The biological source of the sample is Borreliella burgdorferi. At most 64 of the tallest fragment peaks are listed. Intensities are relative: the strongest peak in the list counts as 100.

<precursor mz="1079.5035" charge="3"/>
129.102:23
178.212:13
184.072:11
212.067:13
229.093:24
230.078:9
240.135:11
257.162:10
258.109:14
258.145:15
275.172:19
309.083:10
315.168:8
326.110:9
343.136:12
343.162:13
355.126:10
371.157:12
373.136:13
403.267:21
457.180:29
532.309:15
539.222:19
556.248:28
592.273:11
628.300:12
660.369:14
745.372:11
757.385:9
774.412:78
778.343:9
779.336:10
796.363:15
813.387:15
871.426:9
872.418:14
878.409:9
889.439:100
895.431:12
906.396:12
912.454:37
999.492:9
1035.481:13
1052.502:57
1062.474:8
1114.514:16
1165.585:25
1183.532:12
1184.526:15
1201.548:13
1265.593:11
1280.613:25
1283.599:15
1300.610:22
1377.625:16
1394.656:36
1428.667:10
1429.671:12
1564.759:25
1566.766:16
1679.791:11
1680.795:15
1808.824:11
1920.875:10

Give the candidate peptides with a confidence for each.
NNNNVKEVSDSVQEDGLNDLYN(+0.98)NQEKQK
Match probability: 85%
Competing matches: NNNNVKEVSDSVQEDGLNDLYNN(+0.98)QEKQK (10%)
The peaks do not settle the modification site.

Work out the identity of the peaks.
{"y2": 275.172, "y3": 403.267, "y4": 532.309, "y5": 660.369, "y6": 774.412, "y7": 889.439, "y8": 1052.502, "y9": 1165.585, "y10": 1280.613, "y11": 1394.656, "y13": 1564.759, "y14": 1679.791, "y15": 1808.824, "b2": 229.093, "b3": 343.136, "b4": 457.180, "b5": 556.248, "b7": 813.387, "b8": 912.454, "b9": 999.492, "b10": 1114.514, "b11": 1201.548, "b12": 1300.610, "b13": 1428.667, "y1-18": 129.102, "y2-18": 257.162, "y2-17": 258.145, "y6-17": 757.385, "y7-18": 871.426, "y7-17": 872.418, "y8-17": 1035.481, "y11-17": 1377.625, "y12-18(2+)": 745.372, "b2-17": 212.067, "b3-17": 326.110, "b5-17": 539.222, "b7-17": 796.363, "b8-17": 895.431, "b11-18": 1183.532, "b11-17": 1184.526, "b11-18(2+)": 592.273, "b12-17": 1283.599, "int ND": 230.078, "int QE": 258.109, "int SVQ": 315.168, "int LND": 343.162, "int QED-18": 355.126, "int QED": 373.136, "b13 iso1": 1429.671, "y14 iso1": 1680.795}

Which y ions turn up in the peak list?
y2, y3, y4, y5, y6, y7, y8, y9, y10, y11, y13, y14 and y15.

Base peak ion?
Peak m/z 889.439 -> y7: the last 7 residues (NNQEKQK), charge 1+.